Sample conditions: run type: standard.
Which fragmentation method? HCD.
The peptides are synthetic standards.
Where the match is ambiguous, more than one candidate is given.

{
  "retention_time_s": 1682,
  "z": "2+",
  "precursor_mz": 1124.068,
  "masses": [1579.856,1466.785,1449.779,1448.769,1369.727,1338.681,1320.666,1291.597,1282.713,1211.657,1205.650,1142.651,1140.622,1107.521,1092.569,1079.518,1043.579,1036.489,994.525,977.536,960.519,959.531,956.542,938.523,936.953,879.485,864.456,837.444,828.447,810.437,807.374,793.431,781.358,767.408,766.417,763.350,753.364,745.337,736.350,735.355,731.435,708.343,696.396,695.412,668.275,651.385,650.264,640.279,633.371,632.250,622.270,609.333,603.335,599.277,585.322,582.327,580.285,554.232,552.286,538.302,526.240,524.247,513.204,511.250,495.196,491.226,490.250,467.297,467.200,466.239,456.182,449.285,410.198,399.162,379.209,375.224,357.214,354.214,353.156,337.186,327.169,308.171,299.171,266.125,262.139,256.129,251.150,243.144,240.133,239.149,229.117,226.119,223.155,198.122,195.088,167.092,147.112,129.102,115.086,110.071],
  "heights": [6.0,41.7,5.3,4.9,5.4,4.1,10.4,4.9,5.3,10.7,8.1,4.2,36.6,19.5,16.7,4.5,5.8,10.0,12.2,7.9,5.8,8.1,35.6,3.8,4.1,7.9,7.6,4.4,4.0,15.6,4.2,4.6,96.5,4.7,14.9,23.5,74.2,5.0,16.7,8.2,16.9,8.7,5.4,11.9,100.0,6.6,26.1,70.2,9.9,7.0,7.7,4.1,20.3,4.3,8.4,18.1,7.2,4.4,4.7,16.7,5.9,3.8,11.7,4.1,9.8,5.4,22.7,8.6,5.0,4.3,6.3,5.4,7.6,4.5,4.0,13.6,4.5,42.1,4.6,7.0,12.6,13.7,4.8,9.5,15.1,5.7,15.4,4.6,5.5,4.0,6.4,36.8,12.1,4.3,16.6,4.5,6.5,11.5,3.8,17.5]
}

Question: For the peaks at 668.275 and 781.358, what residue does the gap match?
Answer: The peaks are 113.083 apart, matching leucine or isoleucine (L/I) with residue mass 113.084.

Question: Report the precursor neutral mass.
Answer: The m/z less the proton mass (1.00728), all multiplied by 2, is 2246.121 Da.

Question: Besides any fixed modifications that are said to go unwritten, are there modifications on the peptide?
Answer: The answer is no.

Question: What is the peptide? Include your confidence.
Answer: GGSGGSAGHLPSAAPSPQKLDLDK [99%]

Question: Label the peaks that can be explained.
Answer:
immonium H	110.071
y1-H2O	129.102
y1	147.112
int GH-CO	167.092
int GH	195.088
int PQ-CO	198.122
int HL-CO	223.155
int PQ	226.119
int LD	229.117
int AAP	240.133
int HL	251.150
int PSA	256.129
y2	262.139
int AGH	266.125
int GHL	308.171
int PSAA	327.169
int SAGH	353.156
int PQK	354.214
y3-H2O	357.214
y3	375.224
int AGHL	379.209
b7-H2O	456.182
int PQKL	467.297
y4	490.250
int PSAAPS	511.250
b8-H2O	513.204
int PQKLD	582.327
y5-H2O	585.322
y5	603.335
a9	640.279
b9-H2O	650.264
int PSPQKL	651.385
b9	668.275
int PQKLDL	695.412
y6	731.435
a10	753.364
b10-H2O	763.350
b10	781.358
b21(2+)	936.953
y8-H2O	938.523
y8	956.542
b13	1036.489
y9	1043.579
a14	1079.518
b14	1107.521
y10	1140.622
y11	1211.657
y12	1282.713
b16	1291.597
y13	1369.727
y14-H2O	1448.769
y14-NH3	1449.779
y14	1466.785
y15	1579.856

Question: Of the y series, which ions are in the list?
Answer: y1, y2, y3, y4, y5, y6, y8, y9, y10, y11, y12, y13, y14 and y15.

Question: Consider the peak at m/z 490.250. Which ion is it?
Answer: The ion y4 gives the peak at m/z 490.250; it corresponds to the last 4 residues (DLDK), charge 1+.

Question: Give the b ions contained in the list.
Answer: b9, b10, b13, b14, b16 and b21.